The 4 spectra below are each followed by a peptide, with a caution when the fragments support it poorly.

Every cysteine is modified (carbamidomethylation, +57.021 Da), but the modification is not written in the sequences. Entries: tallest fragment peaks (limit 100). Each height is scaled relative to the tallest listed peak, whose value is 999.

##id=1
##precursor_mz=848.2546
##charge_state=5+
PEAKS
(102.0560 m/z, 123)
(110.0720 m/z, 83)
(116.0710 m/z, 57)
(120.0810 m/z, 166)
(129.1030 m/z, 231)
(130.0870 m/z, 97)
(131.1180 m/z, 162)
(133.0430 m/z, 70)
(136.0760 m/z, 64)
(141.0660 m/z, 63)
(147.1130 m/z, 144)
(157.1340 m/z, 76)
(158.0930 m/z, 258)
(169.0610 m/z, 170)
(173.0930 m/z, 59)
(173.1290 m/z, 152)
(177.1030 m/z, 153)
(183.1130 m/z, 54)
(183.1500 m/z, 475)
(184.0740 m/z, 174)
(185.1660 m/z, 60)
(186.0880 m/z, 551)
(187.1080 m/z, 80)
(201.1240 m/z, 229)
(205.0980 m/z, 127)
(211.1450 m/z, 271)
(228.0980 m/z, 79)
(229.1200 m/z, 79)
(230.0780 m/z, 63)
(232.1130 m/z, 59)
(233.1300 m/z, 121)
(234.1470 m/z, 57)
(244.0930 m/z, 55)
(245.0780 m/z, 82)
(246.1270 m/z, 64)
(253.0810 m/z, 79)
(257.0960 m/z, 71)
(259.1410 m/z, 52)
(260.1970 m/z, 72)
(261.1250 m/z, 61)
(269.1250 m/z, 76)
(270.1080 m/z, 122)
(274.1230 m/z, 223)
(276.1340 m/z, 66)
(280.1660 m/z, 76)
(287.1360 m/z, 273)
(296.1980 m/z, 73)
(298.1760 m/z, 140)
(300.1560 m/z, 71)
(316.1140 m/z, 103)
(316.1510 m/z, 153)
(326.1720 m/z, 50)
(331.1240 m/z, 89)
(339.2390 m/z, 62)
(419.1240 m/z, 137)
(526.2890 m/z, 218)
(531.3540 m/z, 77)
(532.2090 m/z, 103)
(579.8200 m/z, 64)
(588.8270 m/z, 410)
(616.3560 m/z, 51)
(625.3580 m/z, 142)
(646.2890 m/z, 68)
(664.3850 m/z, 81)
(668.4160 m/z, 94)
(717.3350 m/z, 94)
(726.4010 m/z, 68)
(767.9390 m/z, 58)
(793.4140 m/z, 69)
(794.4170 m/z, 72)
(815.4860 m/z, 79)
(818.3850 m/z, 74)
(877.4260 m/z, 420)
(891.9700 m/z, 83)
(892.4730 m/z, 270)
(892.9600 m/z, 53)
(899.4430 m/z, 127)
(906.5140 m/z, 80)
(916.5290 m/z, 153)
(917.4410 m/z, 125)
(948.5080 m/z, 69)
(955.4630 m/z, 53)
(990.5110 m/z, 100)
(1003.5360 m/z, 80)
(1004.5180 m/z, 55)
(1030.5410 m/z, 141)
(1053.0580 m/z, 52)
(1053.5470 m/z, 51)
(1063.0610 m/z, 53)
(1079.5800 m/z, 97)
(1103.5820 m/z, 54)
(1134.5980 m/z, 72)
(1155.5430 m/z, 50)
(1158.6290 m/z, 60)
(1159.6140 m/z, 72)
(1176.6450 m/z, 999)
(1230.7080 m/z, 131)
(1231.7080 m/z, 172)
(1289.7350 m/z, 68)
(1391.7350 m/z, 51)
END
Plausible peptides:
- NATPISLDVTNDEALDAEVAKHDLVISLIPYTFHATVIK as its M+3 isotope [leaning, 80%]
- NATPISLDVTN[Deamidated]DEALDAEVAKHDLVISLIPYTFHATVIK as its M+2 isotope [doubtful, 10%]
A deamidated peptide is hard to tell from a heavier isotope of the unmodified one.
Matched peaks (best match):
  1176.65 y10+
  186.09 b2+
  588.83 y10++
  287.14 b3+
  158.09 a2+
  129.10 y1-H2O+
  526.29 PISLD internal
  169.06 b2-NH3+
  120.08 F immonium
  316.15 SLD internal
  916.53 y8+
  147.11 y1+
  625.36 PISLDV internal
  298.18 PIS internal
  102.06 E immonium
  270.11 b3-NH3+
  316.11 DEA internal
  1079.58 y9+
  130.09 y1-NH3+
  668.42 y6+
  717.34 PYTFHA internal
  331.12 TND internal
  110.07 H immonium
  815.49 y7+
  531.35 y5+
  269.13 b3-H2O+
  280.17 PIS-H2O internal
  794.42 b8-H2O+
  1159.61 y10-NH3+
  260.20 y2+
  300.16 ALD internal
  1289.74 y11+
  579.82 y10-H2O++
  136.08 Y immonium
  1158.63 y10-H2O+
  259.14 a3+

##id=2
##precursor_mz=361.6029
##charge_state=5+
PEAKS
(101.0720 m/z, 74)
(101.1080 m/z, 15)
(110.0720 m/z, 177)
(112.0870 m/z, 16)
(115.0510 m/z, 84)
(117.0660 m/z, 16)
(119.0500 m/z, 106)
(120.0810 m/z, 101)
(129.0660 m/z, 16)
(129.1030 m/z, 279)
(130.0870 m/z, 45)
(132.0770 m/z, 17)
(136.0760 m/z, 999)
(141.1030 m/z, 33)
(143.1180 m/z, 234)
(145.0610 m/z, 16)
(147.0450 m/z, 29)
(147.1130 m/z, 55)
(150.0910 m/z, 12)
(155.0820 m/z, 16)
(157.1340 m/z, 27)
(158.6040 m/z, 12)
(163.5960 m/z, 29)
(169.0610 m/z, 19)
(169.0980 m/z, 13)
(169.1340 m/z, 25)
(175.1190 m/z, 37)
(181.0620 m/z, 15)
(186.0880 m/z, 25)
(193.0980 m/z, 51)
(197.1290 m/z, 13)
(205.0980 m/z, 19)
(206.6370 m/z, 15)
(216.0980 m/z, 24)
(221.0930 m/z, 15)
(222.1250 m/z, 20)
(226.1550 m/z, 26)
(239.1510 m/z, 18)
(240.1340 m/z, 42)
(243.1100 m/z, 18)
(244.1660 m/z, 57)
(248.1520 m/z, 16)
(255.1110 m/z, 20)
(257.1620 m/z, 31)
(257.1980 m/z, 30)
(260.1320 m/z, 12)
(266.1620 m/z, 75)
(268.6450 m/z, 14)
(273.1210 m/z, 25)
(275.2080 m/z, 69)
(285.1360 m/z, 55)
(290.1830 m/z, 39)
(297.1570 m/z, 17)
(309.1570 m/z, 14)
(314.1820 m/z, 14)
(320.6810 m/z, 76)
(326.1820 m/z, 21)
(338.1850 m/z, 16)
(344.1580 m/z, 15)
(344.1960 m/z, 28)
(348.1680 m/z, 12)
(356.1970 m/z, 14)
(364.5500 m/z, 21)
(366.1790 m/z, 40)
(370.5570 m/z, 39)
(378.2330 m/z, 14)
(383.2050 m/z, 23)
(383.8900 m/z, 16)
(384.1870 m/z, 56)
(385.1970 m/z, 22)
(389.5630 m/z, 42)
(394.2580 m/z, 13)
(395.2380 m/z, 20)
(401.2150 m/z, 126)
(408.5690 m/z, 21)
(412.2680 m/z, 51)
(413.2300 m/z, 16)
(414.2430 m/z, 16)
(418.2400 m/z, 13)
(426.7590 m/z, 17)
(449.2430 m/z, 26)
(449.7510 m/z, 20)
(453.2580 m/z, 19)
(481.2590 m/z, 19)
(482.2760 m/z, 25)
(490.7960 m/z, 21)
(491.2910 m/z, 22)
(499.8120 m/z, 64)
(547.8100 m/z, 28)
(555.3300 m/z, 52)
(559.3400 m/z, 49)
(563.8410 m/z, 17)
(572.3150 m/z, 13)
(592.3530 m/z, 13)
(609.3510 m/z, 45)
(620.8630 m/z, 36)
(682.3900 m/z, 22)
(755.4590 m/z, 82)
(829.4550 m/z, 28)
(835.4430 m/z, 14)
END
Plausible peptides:
- KQSGYGGQTK[Methyl]PVFHKK [fairly confident, 90%]
Matched peaks:
  136.08 Y immonium
  129.10 y1-H2O+
  110.07 H immonium
  401.22 b4+
  120.08 b2-H2O++
  115.05 GG internal
  755.46 y6+
  266.16 HK internal
  101.07 Q immonium
  275.21 y2+
  499.81 y8++
  244.17 TK[Methyl] internal
  384.19 b4-NH3+
  285.14 FH internal
  147.11 y1+
  555.33 y9-NH3++
  193.10 GY-CO internal
  412.27 y3+
  559.34 y4+
  130.09 y1-NH3+
  609.35 PVFHK internal
  240.13 b2-NH3+
  620.86 y11++
  257.16 b2+
  257.20 y2-H2O+
  163.60 b3-H2O++
  829.46 b15++
  344.20 b3+
  226.16 TK[Methyl]-H2O internal
  169.13 PV-CO internal
  273.12 QSG internal
  186.09 GQ internal
  216.10 QS internal
  383.21 b4-H2O+
  326.18 b3-H2O+
  395.24 y10+++
  255.11 QSG-H2O internal
  481.26 PVFH internal
  243.11 GGQ internal
  239.15 b2-H2O+
  563.84 y9++
  117.07 SG-CO internal
  145.06 SG internal
  414.24 y11+++
  413.23 FHK internal
  221.09 GY internal
  101.11 a1+
  344.16 GGQT internal
  206.64 y3++
  378.23 y6++
  394.26 y3-H2O+
  592.35 y10++
  197.13 PV internal

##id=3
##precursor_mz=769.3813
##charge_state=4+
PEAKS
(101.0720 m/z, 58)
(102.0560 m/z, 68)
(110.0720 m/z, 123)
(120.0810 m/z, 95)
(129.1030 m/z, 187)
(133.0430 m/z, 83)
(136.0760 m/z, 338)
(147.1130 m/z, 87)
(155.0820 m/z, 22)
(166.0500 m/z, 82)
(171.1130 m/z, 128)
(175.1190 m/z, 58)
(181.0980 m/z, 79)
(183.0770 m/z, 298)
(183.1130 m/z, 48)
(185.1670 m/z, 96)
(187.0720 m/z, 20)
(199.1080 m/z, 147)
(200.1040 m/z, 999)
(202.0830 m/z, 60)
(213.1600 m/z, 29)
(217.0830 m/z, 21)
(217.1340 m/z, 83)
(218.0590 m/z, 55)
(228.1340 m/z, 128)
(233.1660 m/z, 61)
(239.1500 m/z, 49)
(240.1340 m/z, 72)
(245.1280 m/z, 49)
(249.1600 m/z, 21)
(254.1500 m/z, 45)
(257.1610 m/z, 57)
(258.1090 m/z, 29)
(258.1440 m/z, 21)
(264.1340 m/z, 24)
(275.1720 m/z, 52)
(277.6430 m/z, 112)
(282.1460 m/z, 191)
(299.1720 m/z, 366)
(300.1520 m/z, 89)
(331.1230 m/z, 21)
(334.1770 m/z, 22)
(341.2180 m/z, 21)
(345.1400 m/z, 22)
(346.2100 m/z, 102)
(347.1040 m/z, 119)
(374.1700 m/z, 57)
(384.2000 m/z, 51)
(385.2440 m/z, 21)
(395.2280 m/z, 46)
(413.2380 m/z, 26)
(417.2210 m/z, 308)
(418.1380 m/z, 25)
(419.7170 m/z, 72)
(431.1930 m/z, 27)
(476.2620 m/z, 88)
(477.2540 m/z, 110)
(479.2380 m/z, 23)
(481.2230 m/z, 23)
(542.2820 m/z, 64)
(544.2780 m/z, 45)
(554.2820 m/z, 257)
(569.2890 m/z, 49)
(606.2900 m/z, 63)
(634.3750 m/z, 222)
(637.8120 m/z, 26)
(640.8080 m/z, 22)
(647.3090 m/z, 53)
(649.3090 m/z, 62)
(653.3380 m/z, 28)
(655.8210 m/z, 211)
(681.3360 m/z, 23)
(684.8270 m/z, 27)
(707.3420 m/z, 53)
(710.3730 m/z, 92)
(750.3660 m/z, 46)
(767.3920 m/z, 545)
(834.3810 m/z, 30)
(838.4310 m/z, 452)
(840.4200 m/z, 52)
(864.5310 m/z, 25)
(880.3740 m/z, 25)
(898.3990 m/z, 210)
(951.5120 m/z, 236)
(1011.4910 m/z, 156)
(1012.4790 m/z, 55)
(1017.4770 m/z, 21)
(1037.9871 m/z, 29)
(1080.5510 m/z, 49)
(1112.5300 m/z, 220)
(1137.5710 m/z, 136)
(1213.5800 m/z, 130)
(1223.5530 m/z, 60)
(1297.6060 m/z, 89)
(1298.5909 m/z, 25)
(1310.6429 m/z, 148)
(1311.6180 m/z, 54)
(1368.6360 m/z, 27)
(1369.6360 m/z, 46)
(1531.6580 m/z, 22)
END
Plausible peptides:
- AQVLNSEQKPFEGLYACGELAGGVHGANR as its M+2 isotope [fairly confident, 90%]
- AQVLN[Deamidated]SEQKPFEGLYACGELAGGVHGANR as its M+1 isotope [doubtful, 5%]
A deamidated peptide is hard to tell from a heavier isotope of the unmodified one.
Matched peaks (best match):
  200.10 b2+
  767.39 y8+
  838.43 y9+
  299.17 b3+
  136.08 Y immonium
  417.22 y4+
  183.08 b2-NH3+
  554.28 y5+
  951.51 y10+
  282.15 b3-NH3+
  1137.57 y12+
  228.13 QV internal
  171.11 GL internal
  110.07 H immonium
  347.10 CGE internal
  277.64 y5++
  185.17 VL-CO internal
  120.08 F immonium
  710.37 y7+
  1297.61 y13+
  476.26 y10++
  217.13 PF-CO internal
  133.04 C(cam) immonium
  419.72 y9++
  102.06 E immonium
  649.31 y13++
  202.08 NS internal
  175.12 y1+
  101.07 Q immonium
  374.17 PFE internal
  257.16 QK internal
  218.06 CG internal
  707.34 PFEGLY internal
  384.20 y8++
  245.13 PF internal
  1080.55 y11+
  569.29 y12++
  395.23 b4-NH3+
  1369.64 y14+ 13C
  750.37 y8-NH3+
  544.28 PFEGL internal
  1037.99 y20++
  213.16 VL internal
  258.11 EQ internal
  653.34 y6+
  1368.64 y14+
  684.83 y14++
  431.19 PFEG internal
  418.14 ACGE internal
  334.18 GLY internal
  345.14 SEQ internal
  341.22 QVL internal
  217.08 SE internal
  331.12 NSE internal
  187.07 EG internal

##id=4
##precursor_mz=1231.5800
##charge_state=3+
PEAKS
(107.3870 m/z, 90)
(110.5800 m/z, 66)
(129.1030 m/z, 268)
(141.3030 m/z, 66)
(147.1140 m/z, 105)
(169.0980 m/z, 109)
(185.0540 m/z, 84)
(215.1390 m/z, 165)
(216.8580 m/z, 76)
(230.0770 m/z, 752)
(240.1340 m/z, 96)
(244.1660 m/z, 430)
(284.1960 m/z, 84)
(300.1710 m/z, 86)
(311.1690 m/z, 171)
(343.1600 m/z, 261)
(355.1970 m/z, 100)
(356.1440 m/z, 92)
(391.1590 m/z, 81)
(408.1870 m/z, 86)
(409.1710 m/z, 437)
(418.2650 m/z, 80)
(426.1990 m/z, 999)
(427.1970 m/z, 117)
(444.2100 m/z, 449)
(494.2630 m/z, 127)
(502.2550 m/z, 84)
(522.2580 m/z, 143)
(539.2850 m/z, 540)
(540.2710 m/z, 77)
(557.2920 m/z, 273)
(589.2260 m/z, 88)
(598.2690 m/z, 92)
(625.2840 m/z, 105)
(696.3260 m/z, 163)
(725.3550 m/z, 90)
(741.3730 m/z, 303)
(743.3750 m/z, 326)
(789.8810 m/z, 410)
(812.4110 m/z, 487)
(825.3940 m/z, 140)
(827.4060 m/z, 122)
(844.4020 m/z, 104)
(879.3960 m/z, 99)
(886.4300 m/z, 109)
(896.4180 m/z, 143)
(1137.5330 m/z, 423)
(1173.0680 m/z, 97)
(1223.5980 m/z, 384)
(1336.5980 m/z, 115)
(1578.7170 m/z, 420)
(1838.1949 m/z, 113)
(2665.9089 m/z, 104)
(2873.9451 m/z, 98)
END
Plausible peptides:
- DNLTLWTSSEAEAPAAQGEAAPEEPKADAPAAEEPK as its M+1 isotope [fairly confident, 90%]
Matched peaks:
  426.20 b4-H2O+
  230.08 b2+
  539.29 b5-H2O+
  812.41 y8+
  444.21 b4+
  244.17 y2+
  1137.53 y23++
  789.88 y15++
  743.38 b6+
  741.37 y7+
  557.29 b5+
  129.10 y1-H2O+
  343.16 b3+
  311.17 APAA internal
  215.14 LT internal
  825.39 y16++
  827.41 b7-NH3+
  169.10 AP internal
  147.11 y1+
  355.20 y3-H2O+
  1173.07 y24++
  240.13 APA internal
  356.14 PEE internal
  725.36 b6-H2O+
  300.17 LW internal
  502.26 y4+
  540.27 b5-NH3+

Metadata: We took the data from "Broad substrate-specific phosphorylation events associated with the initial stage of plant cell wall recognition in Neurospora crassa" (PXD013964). The biological material was derived from Neurospora crassa. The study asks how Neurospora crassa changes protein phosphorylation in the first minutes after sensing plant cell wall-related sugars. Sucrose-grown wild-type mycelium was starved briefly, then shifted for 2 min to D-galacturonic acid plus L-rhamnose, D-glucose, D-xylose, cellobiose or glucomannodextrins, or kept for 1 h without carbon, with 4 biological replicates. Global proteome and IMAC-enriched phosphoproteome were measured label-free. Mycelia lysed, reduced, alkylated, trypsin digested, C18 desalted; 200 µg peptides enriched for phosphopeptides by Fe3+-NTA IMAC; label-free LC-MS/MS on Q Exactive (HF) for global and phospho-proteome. Sample details: strain: FGSC 2489; genotype: wild type; medium: Vogel's salts, pre-grown on 2% sucrose; treatment: D-xylose; dose: 2 mM; time: 2 minute. Proteins were subjected to digestion with trypsin.